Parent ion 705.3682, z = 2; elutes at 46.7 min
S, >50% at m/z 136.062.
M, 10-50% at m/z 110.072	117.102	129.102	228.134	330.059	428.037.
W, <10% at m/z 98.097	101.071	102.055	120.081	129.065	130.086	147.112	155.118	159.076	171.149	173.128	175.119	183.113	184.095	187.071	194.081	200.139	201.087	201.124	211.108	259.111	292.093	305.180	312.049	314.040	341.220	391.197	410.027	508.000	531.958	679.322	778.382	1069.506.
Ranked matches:
#1 VQLSGFVSSAESAK | 90%
PTMs: none; Elemental formula: C61H100N16O22; Precursor error: +1.4 ppm; Explained intensity: 35%; Backbone bonds with an ion: 6 of 13; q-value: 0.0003; Residues the ladder does not order: V1-Q2, S4-F6, S8-E11, S12-A13
Marked peaks:
| m/z | ion |
|---|---|
| 101.071 | immonium Q |
| 102.055 | immonium E |
| 120.081 | immonium F |
| 129.102 | y1-H2O |
| 130.086 | y1-NH3 |
| 147.112 | y1 |
| 200.139 | a2 |
| 201.124 | y2-NH3 |
| 211.108 | b2-NH3 |
| 228.134 | b2 |
| 305.180 | y3 |
| 341.220 | b3 |
| 391.197 | SGFV internal |
| 679.322 | y7 |
| 778.382 | y8 |
| 1069.506 | y11 |

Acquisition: Cleavage enzyme: trypsin.